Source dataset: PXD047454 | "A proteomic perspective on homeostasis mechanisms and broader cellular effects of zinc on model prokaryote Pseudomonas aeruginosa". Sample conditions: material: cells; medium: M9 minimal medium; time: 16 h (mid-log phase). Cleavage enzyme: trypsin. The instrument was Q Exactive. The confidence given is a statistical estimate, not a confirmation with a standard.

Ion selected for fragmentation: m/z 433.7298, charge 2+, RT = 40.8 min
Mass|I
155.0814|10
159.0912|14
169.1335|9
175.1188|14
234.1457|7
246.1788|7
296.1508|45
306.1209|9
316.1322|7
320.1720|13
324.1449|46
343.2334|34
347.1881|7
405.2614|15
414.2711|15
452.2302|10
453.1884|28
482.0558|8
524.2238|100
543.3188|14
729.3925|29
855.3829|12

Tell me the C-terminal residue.
Lysine (K)

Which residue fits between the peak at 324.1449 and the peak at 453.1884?
That is a gap of 129.0435, so it matches glutamate (E) (residue mass 129.0426).

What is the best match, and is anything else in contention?
HWEAPVK - secure, 99%

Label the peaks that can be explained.
524.2238 b4
324.1449 b2
296.1508 a2
343.2334 y3
729.3925 y6
453.1884 b3
414.2711 y4
159.0912 immonium W
543.3188 y5
246.1788 y2

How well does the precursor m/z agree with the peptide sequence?
The mass error is +0.5 ppm, as the calculated m/z is 433.7296.

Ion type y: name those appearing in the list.
y2, y3, y4, y5 and y6.

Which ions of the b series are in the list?
b2, b3 and b4.

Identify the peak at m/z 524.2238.
The annotation at m/z 524.2238 is b4, which stands for the first 4 residues (HWEA), charge 1+.